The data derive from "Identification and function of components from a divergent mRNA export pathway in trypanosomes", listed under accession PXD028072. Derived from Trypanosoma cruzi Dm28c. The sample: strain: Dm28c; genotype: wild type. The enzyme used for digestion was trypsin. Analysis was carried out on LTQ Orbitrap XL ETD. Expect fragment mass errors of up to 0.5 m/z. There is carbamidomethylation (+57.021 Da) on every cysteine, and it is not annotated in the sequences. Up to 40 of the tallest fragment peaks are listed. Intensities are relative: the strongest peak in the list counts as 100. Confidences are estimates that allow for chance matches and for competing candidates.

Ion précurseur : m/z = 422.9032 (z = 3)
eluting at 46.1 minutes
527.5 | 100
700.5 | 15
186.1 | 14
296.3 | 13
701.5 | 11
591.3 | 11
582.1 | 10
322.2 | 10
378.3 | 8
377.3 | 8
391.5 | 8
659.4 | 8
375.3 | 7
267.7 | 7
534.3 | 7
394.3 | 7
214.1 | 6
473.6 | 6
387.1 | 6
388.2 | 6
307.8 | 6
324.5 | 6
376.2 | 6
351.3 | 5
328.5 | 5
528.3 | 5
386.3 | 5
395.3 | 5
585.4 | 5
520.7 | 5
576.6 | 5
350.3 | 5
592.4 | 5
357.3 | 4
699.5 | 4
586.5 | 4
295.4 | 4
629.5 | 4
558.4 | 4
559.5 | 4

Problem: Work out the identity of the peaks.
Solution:
mz,ion
186.1,a2
214.1,b2
296.3,y5++
322.2,y2
527.5,y9++
534.3,y4
591.3,y5
592.4,y5 iso1

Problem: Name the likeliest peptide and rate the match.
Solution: NVIHVIGPDFR (prob. 0.98)

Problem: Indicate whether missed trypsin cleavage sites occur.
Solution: No missed sites.

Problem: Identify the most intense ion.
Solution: m/z 527.5 represents y9++, namely the last 9 residues (IHVIGPDFR), charge 2+.

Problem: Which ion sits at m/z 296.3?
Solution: It is y5++ at m/z 296.3: the last 5 residues (GPDFR), charge 2+.

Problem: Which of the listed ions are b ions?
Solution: b2.